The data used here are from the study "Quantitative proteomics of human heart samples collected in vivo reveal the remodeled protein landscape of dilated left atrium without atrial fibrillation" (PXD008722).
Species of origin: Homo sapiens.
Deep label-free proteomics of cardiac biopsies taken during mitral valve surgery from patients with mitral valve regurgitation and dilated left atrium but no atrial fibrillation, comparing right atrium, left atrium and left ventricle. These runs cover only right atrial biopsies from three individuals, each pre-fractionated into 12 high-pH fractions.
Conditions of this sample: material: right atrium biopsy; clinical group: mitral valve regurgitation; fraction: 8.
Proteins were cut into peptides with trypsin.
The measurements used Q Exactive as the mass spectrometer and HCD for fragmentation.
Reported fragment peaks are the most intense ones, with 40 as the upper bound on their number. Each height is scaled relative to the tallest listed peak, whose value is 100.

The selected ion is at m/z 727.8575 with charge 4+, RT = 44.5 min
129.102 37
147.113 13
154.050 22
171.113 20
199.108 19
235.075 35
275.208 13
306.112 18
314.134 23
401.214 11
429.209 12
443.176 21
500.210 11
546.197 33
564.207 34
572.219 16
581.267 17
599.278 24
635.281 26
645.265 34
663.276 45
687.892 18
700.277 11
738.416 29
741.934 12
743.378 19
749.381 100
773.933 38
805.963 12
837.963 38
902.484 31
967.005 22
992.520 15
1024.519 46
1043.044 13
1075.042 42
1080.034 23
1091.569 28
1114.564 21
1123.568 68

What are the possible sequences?
SM(ox)ASGGGVPTDEEQATGLEREIM(ox)LAAKK, probability 99%

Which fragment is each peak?
147.113 (y1+), 275.208 (y2+), 687.892 (y12++), 738.416 (y13++), 773.933 (y14++), 837.963 (y15++), 902.484 (y16++), 967.005 (y17++), 1024.519 (y18++), 1075.042 (y19++), 1123.568 (y20++), 749.381 (y20+++), 235.075 (b2+), 306.112 (b3+), 564.207 (b7+), 663.276 (b8+), 129.102 (y1-H2O+), 741.934 (y14-CH4SO++), 805.963 (y15-CH4SO++), 992.520 (y18-CH4SO++), 1043.044 (y19-CH4SO++), 1091.569 (y20-CH4SO++), 1114.564 (y20-H2O++), 500.210 (b7-CH4SO+), 546.197 (b7-H2O+), 599.278 (b8-CH4SO+), 645.265 (b8-H2O+), 635.281 (a8+), 171.113 (int GL), 199.108 (int PT), 314.134 (int PTD), 443.176 (int PTDE), 572.219 (int PTDEE), 700.277 (int PTDEEQ)

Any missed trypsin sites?
Yes, 2; the enzyme did not cut after R20 and K27.

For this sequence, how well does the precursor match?
The error is +1.9 ppm relative to the theoretical m/z of 727.8561.